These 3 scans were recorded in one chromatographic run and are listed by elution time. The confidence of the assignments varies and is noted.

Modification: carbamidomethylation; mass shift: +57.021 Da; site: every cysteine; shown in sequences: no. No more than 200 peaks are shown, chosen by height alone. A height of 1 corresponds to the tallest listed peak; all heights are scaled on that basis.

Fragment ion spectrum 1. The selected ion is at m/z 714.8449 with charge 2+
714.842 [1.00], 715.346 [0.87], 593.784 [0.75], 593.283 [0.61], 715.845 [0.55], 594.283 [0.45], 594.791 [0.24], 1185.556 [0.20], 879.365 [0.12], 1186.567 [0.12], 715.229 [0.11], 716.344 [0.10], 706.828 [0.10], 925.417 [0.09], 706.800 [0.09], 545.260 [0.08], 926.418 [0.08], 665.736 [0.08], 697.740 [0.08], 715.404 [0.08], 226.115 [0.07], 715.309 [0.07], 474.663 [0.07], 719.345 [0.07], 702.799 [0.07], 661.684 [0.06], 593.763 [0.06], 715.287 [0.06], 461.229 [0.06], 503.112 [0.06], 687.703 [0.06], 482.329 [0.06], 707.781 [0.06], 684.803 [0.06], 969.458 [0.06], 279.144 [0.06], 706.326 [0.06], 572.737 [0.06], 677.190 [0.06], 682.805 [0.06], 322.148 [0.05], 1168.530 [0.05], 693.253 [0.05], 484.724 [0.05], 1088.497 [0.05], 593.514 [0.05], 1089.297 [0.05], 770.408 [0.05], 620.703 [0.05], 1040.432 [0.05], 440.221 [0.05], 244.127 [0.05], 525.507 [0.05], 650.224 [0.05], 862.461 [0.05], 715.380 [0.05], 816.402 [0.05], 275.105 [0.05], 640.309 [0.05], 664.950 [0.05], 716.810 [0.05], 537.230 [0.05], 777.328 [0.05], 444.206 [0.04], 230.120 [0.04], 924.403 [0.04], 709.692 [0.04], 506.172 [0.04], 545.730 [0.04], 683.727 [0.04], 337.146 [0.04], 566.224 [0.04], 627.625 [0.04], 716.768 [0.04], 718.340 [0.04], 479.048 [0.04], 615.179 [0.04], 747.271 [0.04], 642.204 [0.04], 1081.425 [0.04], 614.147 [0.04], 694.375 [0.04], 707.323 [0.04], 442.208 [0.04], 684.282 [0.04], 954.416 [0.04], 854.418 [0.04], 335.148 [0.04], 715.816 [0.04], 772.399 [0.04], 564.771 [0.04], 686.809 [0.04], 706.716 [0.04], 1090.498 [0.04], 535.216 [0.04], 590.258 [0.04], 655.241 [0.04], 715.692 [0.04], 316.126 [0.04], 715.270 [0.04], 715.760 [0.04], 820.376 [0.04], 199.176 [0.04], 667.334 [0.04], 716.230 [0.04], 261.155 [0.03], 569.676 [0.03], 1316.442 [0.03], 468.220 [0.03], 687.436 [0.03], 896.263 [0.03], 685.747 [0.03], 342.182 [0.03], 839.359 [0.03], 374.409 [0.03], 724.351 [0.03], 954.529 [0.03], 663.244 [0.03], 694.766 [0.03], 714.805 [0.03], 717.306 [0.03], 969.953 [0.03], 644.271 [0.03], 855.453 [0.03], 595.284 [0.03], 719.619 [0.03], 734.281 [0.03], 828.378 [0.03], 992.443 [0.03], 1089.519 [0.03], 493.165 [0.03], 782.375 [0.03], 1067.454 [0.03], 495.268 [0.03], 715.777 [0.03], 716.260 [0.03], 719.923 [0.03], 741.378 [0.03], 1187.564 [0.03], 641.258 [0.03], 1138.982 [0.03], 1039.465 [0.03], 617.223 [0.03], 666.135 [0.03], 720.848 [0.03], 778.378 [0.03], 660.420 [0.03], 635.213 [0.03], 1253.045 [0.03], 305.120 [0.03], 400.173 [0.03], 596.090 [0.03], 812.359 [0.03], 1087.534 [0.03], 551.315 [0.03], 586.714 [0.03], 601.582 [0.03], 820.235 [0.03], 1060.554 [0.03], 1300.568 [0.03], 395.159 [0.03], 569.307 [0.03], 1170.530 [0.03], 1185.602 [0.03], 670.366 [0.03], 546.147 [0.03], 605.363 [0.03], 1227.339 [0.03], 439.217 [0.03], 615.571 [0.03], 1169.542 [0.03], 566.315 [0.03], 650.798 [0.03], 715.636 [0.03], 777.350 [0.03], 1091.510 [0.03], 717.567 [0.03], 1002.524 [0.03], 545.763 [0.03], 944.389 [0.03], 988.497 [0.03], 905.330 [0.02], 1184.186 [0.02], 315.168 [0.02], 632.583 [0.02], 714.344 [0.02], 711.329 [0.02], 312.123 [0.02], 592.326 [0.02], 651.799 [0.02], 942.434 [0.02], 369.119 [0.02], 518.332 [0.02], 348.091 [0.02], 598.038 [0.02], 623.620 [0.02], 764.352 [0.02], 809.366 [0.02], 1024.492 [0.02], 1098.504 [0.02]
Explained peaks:
m/z 261.155: y2
m/z 461.229: y4
m/z 718.340: y6
m/z 1088.497: y9
m/z 1185.556: y10
m/z 593.283: y10 2+
m/z 650.798: y11 2+
m/z 244.127: b2
m/z 551.315: b5
m/z 782.375: b7
m/z 1168.530: b10
m/z 444.206: y4-NH3
m/z 226.115: b2-H2O
m/z 706.326: precursor-NH3 2+
m/z 714.842: precursor 2+
m/z 593.784: y10 2+ isotope
m/z 594.283: y10 2+ 2nd isotope
m/z 1169.542: b10 isotope
m/z 1186.567: y10 isotope
m/z 1187.564: y10 2nd isotope
Best candidate: KDPPLCAWEANK
Confidence: 35%

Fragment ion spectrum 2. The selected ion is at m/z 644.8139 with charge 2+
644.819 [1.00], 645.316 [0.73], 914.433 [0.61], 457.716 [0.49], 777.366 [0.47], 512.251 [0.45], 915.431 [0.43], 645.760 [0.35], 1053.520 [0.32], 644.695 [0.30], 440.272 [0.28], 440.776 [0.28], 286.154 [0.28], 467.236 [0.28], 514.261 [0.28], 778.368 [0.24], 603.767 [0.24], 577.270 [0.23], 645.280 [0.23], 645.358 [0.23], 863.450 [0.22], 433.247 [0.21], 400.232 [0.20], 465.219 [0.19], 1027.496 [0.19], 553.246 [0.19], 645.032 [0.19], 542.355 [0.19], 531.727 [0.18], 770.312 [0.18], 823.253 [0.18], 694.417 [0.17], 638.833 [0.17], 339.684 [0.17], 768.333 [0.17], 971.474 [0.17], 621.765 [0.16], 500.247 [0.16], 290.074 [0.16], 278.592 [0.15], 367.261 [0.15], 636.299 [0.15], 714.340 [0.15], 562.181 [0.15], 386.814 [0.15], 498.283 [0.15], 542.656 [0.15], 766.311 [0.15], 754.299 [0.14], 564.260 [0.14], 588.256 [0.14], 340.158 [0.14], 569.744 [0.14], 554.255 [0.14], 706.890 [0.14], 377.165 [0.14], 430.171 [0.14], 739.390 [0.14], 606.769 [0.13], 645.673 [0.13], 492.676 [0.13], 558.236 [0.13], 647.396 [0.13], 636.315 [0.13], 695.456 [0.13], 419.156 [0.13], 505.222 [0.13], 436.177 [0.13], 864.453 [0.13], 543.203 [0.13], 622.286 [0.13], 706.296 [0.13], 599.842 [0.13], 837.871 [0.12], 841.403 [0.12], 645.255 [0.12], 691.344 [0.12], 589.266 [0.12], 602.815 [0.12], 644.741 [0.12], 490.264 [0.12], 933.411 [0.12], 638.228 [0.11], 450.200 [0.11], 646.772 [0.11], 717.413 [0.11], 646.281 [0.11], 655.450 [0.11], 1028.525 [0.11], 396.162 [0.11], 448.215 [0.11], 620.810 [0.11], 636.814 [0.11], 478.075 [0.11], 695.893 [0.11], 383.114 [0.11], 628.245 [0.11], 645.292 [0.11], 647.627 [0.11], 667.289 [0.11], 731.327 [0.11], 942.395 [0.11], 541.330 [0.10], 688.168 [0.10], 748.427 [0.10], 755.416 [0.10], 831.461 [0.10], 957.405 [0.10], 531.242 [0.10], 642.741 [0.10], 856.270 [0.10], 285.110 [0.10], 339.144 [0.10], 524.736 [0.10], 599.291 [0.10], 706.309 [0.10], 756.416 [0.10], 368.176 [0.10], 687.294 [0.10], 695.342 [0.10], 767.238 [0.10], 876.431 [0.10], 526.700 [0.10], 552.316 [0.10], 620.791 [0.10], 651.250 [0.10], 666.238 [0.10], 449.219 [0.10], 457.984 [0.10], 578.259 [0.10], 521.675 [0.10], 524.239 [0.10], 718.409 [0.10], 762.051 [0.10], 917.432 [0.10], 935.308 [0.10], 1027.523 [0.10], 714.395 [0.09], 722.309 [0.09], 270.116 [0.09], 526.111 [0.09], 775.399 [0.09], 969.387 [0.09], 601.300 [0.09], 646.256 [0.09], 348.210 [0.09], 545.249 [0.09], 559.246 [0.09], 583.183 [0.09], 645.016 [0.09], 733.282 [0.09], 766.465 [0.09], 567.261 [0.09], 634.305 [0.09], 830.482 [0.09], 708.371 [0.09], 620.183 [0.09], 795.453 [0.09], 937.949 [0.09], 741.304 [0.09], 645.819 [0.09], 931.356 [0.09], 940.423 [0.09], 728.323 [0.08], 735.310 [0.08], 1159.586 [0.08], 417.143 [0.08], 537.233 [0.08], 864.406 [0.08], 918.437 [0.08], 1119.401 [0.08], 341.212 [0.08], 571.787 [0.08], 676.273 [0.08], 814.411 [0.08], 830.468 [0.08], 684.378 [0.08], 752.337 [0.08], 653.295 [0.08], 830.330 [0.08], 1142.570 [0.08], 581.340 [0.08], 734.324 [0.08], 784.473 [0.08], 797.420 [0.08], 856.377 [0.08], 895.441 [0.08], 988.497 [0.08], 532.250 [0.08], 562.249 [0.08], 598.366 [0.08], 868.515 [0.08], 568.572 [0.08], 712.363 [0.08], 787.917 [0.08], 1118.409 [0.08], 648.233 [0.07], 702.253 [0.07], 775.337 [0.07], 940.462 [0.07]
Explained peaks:
m/z 448.215: y3
m/z 577.270: y4
m/z 777.366: y6
m/z 914.433: y7
m/z 457.716: y7 2+
m/z 1027.523: y8
m/z 512.251: b4
m/z 599.291: b5
m/z 712.363: b6
m/z 841.403: b7
m/z 1027.496: b8
m/z 514.261: b8 2+
m/z 559.246: y4-H2O
m/z 695.342: b6-NH3
m/z 684.378: a6
m/z 636.299: precursor-NH3 2+
m/z 644.819: precursor 2+
m/z 778.368: y6 isotope
m/z 915.431: y7 isotope
m/z 1028.525: y8 isotope
Best candidate: FNIHSLEWDK
Confidence: 98%

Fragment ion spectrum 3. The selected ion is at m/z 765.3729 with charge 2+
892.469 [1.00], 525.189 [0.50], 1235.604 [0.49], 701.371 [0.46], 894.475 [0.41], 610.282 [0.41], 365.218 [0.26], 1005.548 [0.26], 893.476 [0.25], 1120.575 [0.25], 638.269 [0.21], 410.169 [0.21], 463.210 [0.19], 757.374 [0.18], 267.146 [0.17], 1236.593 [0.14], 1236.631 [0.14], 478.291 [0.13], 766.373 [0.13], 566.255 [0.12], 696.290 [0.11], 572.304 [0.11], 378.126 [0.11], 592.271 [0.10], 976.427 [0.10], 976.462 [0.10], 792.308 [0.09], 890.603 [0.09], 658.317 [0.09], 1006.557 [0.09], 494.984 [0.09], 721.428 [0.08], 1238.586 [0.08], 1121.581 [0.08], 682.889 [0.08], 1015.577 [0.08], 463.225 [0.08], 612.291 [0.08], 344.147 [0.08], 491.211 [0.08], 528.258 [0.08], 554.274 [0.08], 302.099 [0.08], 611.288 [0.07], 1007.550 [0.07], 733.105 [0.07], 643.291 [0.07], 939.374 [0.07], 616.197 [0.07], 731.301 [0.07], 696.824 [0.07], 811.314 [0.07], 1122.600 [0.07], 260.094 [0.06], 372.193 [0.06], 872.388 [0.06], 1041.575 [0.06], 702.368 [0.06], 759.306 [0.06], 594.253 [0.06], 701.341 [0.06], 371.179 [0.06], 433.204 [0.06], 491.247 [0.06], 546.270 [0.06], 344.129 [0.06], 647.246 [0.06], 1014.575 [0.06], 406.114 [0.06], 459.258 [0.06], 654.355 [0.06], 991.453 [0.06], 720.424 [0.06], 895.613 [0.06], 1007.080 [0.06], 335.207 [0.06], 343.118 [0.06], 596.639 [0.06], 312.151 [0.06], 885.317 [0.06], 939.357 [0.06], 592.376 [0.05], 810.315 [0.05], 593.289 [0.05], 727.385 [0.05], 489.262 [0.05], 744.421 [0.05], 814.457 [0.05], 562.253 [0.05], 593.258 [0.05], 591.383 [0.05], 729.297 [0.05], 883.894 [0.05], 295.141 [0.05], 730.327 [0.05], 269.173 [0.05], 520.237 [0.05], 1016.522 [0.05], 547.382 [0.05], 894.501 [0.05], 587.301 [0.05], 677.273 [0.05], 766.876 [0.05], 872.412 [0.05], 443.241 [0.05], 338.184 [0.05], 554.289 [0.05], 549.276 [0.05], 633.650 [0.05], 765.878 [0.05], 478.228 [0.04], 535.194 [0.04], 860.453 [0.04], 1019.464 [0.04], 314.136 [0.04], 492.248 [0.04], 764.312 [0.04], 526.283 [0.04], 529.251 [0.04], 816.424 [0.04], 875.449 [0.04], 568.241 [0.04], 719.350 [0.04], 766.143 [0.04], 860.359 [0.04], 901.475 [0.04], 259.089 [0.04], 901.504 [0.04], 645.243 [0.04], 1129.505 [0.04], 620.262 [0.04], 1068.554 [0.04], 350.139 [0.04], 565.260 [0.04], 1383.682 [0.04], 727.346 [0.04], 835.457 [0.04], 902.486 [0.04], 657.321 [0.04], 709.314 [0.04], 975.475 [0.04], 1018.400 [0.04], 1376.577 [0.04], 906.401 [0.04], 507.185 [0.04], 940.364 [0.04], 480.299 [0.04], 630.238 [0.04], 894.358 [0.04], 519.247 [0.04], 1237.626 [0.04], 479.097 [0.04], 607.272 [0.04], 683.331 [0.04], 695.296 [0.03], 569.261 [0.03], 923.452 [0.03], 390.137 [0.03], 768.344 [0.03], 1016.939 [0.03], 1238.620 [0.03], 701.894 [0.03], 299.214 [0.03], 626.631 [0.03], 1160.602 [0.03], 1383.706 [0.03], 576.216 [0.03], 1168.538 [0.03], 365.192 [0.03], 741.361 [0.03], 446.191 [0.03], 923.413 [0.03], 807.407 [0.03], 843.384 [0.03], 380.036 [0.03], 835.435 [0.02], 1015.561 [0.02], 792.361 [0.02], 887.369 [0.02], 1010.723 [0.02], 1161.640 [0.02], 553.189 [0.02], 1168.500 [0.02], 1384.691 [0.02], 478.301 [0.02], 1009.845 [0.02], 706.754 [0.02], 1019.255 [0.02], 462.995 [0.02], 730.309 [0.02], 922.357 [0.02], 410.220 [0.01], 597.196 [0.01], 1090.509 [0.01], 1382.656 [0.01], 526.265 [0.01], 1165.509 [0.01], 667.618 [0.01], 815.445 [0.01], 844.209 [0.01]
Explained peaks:
m/z 365.218: y3
m/z 478.301: y4
m/z 591.383: y5
m/z 720.424: y6
m/z 835.457: y7
m/z 892.469: y8
m/z 1005.548: y9
m/z 1120.575: y10
m/z 1235.604: y11
m/z 1382.656: y12
m/z 295.141: b2
m/z 410.169: b3
m/z 525.189: b4
m/z 638.269: b5
m/z 695.296: b6
m/z 810.315: b7
m/z 939.374: b8
m/z 1165.509: b10
m/z 875.449: y8-NH3
m/z 683.331: y12-NH3 2+
m/z 507.185: b4-H2O
m/z 620.262: b5-H2O
m/z 792.308: b7-H2O
m/z 267.146: a2
m/z 610.282: a5
m/z 378.126: FDD internal
m/z 491.211: FDDL internal
m/z 611.288: a5 isotope
m/z 893.476: y8 isotope
m/z 1006.557: y9 isotope
m/z 1121.581: y10 isotope
Best candidate: FFDDLGDELLFAK
Confidence: 99%

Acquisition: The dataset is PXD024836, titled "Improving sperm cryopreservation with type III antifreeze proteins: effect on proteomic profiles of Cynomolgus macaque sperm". Sample conditions: organism: Macaca fascicularis; material: sperm. Enzyme used for proteolysis: trypsin. The mass spectrometer used for acquisition was timsTOF Pro.